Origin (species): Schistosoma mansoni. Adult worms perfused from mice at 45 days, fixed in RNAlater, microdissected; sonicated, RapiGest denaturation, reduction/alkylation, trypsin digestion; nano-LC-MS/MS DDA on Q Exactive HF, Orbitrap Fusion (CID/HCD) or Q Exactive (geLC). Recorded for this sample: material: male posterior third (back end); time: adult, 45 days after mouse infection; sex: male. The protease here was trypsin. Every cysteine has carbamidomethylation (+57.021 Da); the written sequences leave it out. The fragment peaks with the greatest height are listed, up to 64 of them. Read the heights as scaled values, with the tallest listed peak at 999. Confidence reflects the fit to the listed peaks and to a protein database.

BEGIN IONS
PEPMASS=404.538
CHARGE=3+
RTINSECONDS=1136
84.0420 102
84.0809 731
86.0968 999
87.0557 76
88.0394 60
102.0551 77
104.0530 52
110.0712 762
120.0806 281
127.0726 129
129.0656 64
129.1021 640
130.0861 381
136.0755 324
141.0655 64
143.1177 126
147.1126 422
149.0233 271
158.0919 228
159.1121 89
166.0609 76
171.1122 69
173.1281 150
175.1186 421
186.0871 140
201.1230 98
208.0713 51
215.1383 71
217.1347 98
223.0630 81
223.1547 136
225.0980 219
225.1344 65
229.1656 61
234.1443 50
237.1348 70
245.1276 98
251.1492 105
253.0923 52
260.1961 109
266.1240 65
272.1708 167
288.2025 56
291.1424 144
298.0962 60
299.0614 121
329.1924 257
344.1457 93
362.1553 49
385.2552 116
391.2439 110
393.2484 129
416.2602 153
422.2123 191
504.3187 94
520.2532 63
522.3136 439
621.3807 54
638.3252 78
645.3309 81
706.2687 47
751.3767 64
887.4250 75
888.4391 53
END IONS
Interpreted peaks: immonium K-NH3 84.0809, immonium L/I 86.0968, immonium H 110.0712, immonium F 120.0806, y(1)-H2O 129.1021, y(1)-NH3 130.0861, y(1) 147.1126, a(2) 159.1121, y(2) 260.1961, int. SHH-H2O 344.1457, int. SHH 362.1553, y(4) 504.3187, y(6) 751.3767, y(7) 888.4391
Putative peptide: VSHHCSPFLK
Certainty: secure
Modified residues: only the fixed ones
Molecular formula: C54H82N16O14S
Monoisotopic mass: 1210.5917 Da
Intensity explained: 44%
Cleavages seen: 5 of 9
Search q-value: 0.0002
Organism: Schistosoma mansoni
Observed mass: 1210.592 Da
Probable second peptide in the scan: NAVHIPR, 2+, precursor 403.73. Ions: y(1) 175.1186, b(2) 186.0871, y(2) 272.1708, y(3) 385.2552, b(4) 422.2123, y(4) 522.3136, y(5) 621.3807